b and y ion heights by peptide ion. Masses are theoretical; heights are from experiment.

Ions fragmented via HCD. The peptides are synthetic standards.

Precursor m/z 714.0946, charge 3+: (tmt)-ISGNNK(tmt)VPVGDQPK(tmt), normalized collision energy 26
343.254	8.0 b1
376.276	5.0 y1
430.286	3.0 b2
473.328	18.0 y2
485.282	11.0 y7^2+
536.829	18.0 b6^2+
586.364	100.0 b7^2+
601.387	27.0 y3
634.890	2.0 b8^2+
684.424	23.0 b9^2+
716.414	3.0 y4
770.448	67.0 b11^2+
773.435	13.0 y5
827.488	1.0 y11^2+
834.478	14.0 b12^2+
855.999	4.0 y12^2+
872.504	2.0 y6
899.515	14.0 y13^2+
969.557	37.0 y7
1068.625	2.0 y8
1072.651	1.0 b6
1171.720	5.0 b7

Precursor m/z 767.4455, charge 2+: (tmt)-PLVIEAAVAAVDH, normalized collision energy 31
156.077	100.0 y1
271.104	88.0 y2
370.172	25.0 y3
440.307	11.0 b2
441.209	21.0 y4
512.246	19.0 y5
539.375	22.0 b3
611.315	5.0 y6
652.460	16.0 b4
682.352	3.0 y7
753.389	3.0 y8
781.502	20.0 b5
852.539	24.0 b6
882.432	3.0 y9
923.576	54.0 b7
995.516	5.0 y10
1022.645	38.0 b8
1093.682	31.0 b9
1164.719	31.0 b10
1263.787	13.0 b11
1378.814	24.0 b12

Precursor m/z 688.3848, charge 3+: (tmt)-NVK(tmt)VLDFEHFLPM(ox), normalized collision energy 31
166.053	7.0 y1
263.106	100.0 y2
376.190	7.0 y3
450.308	1.0 b4^2+
506.850	1.0 b5^2+
564.363	13.0 b6^2+
637.897	3.0 b7^2+
702.419	35.0 b8^2+
770.948	55.0 b9^2+
844.482	40.0 b10^2+
901.024	28.0 b11^2+
1127.719	1.0 b6
1403.830	1.0 b8

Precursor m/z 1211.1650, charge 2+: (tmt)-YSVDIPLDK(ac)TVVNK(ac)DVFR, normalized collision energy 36
175.119	11.0 y1
322.187	4.0 y2
393.234	15.0 b1
421.256	22.0 y3
480.266	19.0 b2
536.283	2.0 y4
579.334	11.0 b3
694.361	100.0 b4
706.388	3.0 y5
807.445	19.0 b5
820.431	3.0 y6
919.500	2.0 y7
1017.582	2.0 b7
1018.568	2.0 y8
1119.616	3.0 y9
1132.609	4.0 b8
1289.721	15.0 y10
1404.748	3.0 y11
1614.885	8.0 y13
1727.969	3.0 y14

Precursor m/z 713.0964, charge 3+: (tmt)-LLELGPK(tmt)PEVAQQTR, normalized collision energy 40
175.119	41.0 y1
276.167	9.0 y2
343.254	90.0 b1
404.225	8.0 y3
456.338	50.0 b2
532.284	7.0 y4
585.381	100.0 b3
603.321	17.0 y5
605.402	38.0 b7^2+
643.375	3.0 y9^2+
691.901	18.0 y10^2+
698.465	31.0 b4
702.389	27.0 y6
718.450	26.0 b9^2+
720.412	24.0 y11^2+
755.486	30.0 b5
767.984	10.0 b10^2+
776.954	13.0 y12^2+
803.503	10.0 b11^2+
831.432	5.0 y7
841.475	8.0 y13^2+
852.539	3.0 b6
867.532	7.0 b12^2+
898.017	10.0 y14^2+
928.485	62.0 y8
982.085	5.0 b14^2+
1382.795	5.0 y10
1439.817	8.0 y11
1552.901	2.0 y12
1681.943	1.0 y13

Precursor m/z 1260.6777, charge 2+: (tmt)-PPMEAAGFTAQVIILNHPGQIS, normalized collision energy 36
110.071	72.7 Imm-H
501.267	100.0 y5
555.316	21.2 b3
638.326	36.4 y6
684.359	54.5 b4
752.369	21.2 y7
755.396	54.5 b5
826.433	62.1 b6
865.453	18.2 y8
883.455	48.5 b7
978.537	13.6 y9
1010.548	19.7 b17^2+
1030.523	69.7 b8
1091.621	16.7 y10
1131.571	45.5 b9
1202.608	39.4 b10
1330.666	51.5 b11
1429.735	28.8 b12

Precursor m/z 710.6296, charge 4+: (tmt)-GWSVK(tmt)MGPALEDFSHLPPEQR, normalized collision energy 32
175.119	4.0 y1
303.178	12.0 y2
313.666	8.0 y5^2+
432.220	1.0 y3
438.738	5.0 y7^2+
482.254	2.0 y8^2+
508.818	5.0 b5^2+
529.273	6.0 y4
555.788	2.0 y9^2+
574.339	5.0 b6^2+
602.849	6.0 b7^2+
613.302	2.0 y10^2+
626.326	100.0 y5
686.894	9.0 b9^2+
701.036	22.0 b15^3+
738.731	14.0 b16^3+
739.410	28.0 y6
743.436	6.0 b10^2+
807.958	7.0 b11^2+
846.447	1.0 b19^3+
865.471	23.0 b12^2+
876.469	3.0 y7
939.005	9.0 b13^2+
963.501	2.0 y8
982.521	23.0 b14^2+
1051.051	3.0 b15^2+
1107.593	1.0 b16^2+